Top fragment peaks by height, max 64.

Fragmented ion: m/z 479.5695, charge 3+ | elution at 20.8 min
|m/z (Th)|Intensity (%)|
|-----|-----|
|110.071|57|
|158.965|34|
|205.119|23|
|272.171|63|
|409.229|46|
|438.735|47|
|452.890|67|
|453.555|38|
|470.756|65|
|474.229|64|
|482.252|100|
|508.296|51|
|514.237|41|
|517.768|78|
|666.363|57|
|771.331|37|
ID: NRNEQESAVHPR
P(correct): 0.90
Modified residues: none
Mass error: -3.5 ppm
Matched intensity: 43%
Bonds covered: 5 of 11
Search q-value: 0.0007
From protein: Drebrin-like protein (DBNL, Q9UJU6)
Protein positions: 247-258
Organism: Homo sapiens
Assignments: {"y2 +PR": 272.171, "y3 +H": 409.229, "y3++": 205.119, "y4 +V": 508.296, "y6 +SA": 666.363, "b4": 514.237, "b6 +QE": 771.331, "imm(H)": 110.071}

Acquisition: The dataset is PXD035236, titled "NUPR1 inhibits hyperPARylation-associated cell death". Sampled organism(s): Homo sapiens. Experimental condition: strain: MiaPaCa-2; material: cell lysate immunoprecipitate; treatment: glucose starvation; time: 24 h; extract: anti-GFP immunoprecipitation (GFP-Trap). The proteins had been digested by trypsin. Setup: Q Exactive Plus, HCD.